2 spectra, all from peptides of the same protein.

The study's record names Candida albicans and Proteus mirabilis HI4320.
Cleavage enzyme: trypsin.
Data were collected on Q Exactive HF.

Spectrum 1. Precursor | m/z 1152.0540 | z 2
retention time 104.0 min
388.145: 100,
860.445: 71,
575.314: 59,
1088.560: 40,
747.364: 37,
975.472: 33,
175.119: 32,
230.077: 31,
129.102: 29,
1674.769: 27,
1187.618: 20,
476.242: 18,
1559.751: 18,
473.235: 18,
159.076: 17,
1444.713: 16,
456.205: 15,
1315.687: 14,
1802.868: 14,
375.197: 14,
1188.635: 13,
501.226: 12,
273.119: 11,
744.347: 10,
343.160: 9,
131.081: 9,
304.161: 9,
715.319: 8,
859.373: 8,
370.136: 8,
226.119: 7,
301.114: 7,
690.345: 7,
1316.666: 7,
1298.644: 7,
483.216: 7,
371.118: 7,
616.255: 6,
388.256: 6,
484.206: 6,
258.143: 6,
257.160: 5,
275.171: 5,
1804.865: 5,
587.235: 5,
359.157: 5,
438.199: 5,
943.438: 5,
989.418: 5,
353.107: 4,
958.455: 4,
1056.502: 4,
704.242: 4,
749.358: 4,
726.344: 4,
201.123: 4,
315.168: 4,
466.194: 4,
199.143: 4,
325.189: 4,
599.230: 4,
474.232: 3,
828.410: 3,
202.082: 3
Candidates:
1) SANDIKDDEQVLDIGDVTAER (prob. 0.99)
Peak labels: a2 at 131.081; b2 at 159.076; y1 at 175.119; int VT at 201.123; int ND-CO at 202.082; int ND at 230.077; b3 at 273.119; int AND at 301.114; y2 at 304.161; int NDI at 343.160; int KDD at 359.157; b4-H2O at 370.136; b4-NH3 at 371.118; y3 at 375.197; b4 at 388.145; a5 at 473.235; y4 at 476.242; b5-H2O at 483.216; b5-NH3 at 484.206; b5 at 501.226; y5 at 575.314; y6 at 690.345; b7-H2O at 726.344; b7 at 744.347; y7 at 747.364; b8 at 859.373; y8 at 860.445; y9-NH3 at 958.455; y9 at 975.472; b20-NH3^2+ at 1056.502; y10 at 1088.560; y11 at 1187.618; y12-NH3 at 1298.644; y12 at 1315.687; y13 at 1444.713; y14 at 1559.751; y15 at 1674.769; y16 at 1802.868

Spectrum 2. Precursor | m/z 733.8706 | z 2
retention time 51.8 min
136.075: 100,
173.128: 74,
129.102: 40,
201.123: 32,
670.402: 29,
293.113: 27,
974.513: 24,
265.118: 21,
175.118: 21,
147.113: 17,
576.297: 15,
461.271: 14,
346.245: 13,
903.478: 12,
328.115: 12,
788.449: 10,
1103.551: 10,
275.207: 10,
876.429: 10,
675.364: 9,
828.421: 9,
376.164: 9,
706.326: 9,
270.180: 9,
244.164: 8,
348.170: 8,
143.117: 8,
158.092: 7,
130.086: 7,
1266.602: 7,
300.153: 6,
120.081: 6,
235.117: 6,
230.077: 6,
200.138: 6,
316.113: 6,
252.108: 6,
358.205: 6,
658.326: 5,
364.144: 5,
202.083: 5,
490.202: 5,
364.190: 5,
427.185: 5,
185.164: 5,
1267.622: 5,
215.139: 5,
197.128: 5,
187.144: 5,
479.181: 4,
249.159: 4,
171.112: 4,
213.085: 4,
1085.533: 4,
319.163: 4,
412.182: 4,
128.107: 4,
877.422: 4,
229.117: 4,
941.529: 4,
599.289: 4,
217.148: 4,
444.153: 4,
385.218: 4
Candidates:
1) SLYEADLVDDAKK (prob. 0.99)
Peak labels: y1-H2O at 129.102; y1-NH3 at 130.086; Y immonium at 136.075; y1 at 147.113; a2 at 173.128; int AK at 200.138; b2 at 201.123; int DL at 229.117; int YE-CO at 265.118; y2 at 275.207; int YE at 293.113; int ADL at 300.153; int EAD at 316.113; y3 at 346.245; b3 at 364.190; y4 at 461.271; y5 at 576.297; y6 at 675.364; y7 at 788.449; y8 at 903.478; y9 at 974.513; y10 at 1103.551

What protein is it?
Phosphoglycerate kinase (pgk, B4EUH8, Proteus mirabilis).

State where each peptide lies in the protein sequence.
SLYEADLVDDAKK (232-244), SANDIKDDEQVLDIGDVTAER (273-293).

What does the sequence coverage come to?
In residues: 34 of 387, or 9%.